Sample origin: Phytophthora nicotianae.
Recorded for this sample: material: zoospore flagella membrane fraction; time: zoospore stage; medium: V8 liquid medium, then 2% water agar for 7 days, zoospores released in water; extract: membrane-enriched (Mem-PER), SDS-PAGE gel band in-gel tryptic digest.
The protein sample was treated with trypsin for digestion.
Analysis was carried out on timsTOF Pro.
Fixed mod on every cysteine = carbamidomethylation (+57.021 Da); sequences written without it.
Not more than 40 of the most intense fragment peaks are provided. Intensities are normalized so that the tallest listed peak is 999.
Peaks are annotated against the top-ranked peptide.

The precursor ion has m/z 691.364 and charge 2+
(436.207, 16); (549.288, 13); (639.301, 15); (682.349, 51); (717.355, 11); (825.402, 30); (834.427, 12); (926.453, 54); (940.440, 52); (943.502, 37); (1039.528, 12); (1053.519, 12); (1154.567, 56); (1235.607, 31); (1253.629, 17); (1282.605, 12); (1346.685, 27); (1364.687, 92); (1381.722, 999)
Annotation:
639.301 → y5
682.349 → precursor-H2O++
825.402 → y7
926.453 → y8
943.502 → b9
1039.528 → y9
1154.567 → y10
1235.607 → b11
1253.629 → y11
1381.722 → precursor
Rank 1: KVDITSVEAYEK
Probability correct: 99%
Theoretical neutral mass: 1380.7137 Da
Share of listed intensity explained: 84%
Cleavages seen: 8 of 11
Precursor neutral mass: 1380.713 Da
Termini: one end was not made by the enzyme
Order not shown by the fragments: S6-V7, E8-A9, Y10-E11